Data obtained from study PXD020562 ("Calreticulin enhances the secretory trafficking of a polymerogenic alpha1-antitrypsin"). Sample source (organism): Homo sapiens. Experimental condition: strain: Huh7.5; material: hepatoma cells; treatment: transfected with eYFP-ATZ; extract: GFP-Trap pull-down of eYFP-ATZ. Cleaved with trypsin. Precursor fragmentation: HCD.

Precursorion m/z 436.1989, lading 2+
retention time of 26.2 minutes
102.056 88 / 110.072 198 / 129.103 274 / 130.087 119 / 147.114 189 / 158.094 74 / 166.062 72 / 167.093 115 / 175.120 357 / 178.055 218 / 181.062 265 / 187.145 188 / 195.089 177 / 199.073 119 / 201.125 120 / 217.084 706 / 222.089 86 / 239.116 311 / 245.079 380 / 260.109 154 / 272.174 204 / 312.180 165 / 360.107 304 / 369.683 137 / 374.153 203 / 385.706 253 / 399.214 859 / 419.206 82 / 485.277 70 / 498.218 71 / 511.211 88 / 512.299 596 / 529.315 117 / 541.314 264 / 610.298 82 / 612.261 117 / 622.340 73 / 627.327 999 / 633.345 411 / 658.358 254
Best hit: DEDLSHR 99%
Elemental formula: C34H54N12O15; Theoretical neutral mass: 870.3832 Da; Precursor mass error: +0.1 ppm; Share of listed intensity explained: 53%; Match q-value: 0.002; Observed mass: 870.383 Da; Peptide ends: one end was not made by the enzyme
What each peak is: 102.056 -> imm. E, 110.072 -> imm. H, 158.094 -> y1-NH3, 175.120 -> y1, 201.125 -> internal LS, 217.084 -> a2, 245.079 -> b2, 312.180 -> y2, 360.107 -> b3, 369.683 -> y6-H2O²⁺, 399.214 -> y3, 512.299 -> y4, 610.298 -> y5-NH3, 627.327 -> y5